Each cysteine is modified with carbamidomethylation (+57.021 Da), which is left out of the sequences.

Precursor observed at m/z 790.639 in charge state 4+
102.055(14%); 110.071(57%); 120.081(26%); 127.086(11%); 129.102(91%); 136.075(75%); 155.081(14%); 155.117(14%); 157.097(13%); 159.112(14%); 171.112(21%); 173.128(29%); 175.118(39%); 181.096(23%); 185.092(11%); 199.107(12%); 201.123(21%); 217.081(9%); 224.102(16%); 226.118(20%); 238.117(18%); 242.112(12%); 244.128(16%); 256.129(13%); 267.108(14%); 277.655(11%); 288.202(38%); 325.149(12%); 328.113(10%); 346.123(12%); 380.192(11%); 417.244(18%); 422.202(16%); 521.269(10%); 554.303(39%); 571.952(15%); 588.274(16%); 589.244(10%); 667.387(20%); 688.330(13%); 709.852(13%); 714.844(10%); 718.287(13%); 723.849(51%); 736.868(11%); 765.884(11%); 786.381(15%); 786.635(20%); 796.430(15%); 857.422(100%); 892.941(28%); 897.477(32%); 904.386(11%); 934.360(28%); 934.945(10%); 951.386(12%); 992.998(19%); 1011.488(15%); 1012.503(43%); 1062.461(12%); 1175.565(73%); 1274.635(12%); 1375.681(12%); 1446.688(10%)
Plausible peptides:
- KDESEETDKISLAPSGPTVYDTEIHEIR	very high
Mods: none | Molecular formula: C135H215N35O52 | Calculated monoisotopic mass: 3158.5255 Da | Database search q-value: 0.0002 | Source protein: Major antigen (Bma-lfi-1.2, A0A4E9EQ38) | Order not fixed by the main ion series: K1-D2, E3-E5, T7-D8, S11-L12, P14-G16, P17-T18, V19-Y20
Fragment assignments: 102.055 is imm. E, 110.071 is imm. H, 127.086 is GP-CO internal, 136.075 is imm. Y, 155.081 is GP internal, 157.097 is PS-CO internal, 171.112 is PT-CO internal, 173.128 is IS-CO internal, 175.118 is y1, 181.096 is PT-H2O internal, 185.092 is PS internal, 199.107 is PT internal, 201.123 is IS internal, 217.081 is ES internal, 224.102 is PSG-H2O internal, 226.118 is b2-H2O, 238.117 is APS-H2O internal, 242.112 is PSG internal, 244.128 is b2, 256.129 is APS internal, 267.108 is HE internal, 277.655 is y4++, 288.202 is y2, 328.113 is ESE-H2O internal, 346.123 is ESE internal, 380.192 is EIH internal, 417.244 is y3, 554.303 is y4, 571.952 is y15+++, 588.274 is b10++, 589.244 is b5, 667.387 is y5, 688.330 is b12++, 714.844 is b13-H2O++, 718.287 is b6, 723.849 is b13++, 736.868 is y12++, 786.381 is precursor-NH3++++, 786.635 is precursor-NH3++++ isotope, 796.430 is y6, 857.422 is y15++, 897.477 is y7, 934.360 is b8, 934.945 is b18-NH3++, 1012.503 is y8, 1062.461 is b9, 1274.635 is y10, 1446.688 is b13

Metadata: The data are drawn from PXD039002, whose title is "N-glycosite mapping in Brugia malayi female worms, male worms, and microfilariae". The sample comes from Brugia malayi. Sample details: material: whole worms; time: adult male; treatment: PNGase F deglycosylation in 18O water; extract: total tryptic peptides (no enrichment). The sample was digested using trypsin. MS instrument: Q Exactive.